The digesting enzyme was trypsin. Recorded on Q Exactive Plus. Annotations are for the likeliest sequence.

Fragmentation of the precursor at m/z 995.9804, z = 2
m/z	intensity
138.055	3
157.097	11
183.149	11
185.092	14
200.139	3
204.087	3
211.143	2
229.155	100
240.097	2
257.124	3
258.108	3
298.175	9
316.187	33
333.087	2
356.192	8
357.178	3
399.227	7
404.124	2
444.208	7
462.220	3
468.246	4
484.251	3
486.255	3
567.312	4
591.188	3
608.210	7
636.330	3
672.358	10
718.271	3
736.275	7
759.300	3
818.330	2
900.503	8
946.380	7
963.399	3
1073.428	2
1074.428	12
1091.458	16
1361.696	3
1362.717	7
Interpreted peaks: 157.097 int(SP-CO); 185.092 int(SP); 200.139 a2; 211.143 y2-H2O; 229.155 y2; 257.124 int(QQ); 298.175 y3-H2O; 316.187 y3; 333.087 int(C(cam)DG); 356.192 b3; 399.227 int(PIST); 404.124 int(QC(cam)D); 484.251 b4; 486.255 int(PISTS); 672.358 y7-H2O; 900.503 y9; 946.380 b8-NH3; 963.399 b8; 1074.428 b9-NH3; 1091.458 b9
Best hit: NLQQC(cam)DGFQPISTSVSPL (confidence 90%)
Mods: carbamidomethylation on C5
Molecular formula: C85H135N23O30S
Bond coverage: 6 of 17
Measured neutral mass: 1989.946 Da
Peptide ends: one end was not made by the enzyme
Residues the ladder does not order: N1-Q3, C5-F8, P10-V15, P17-L18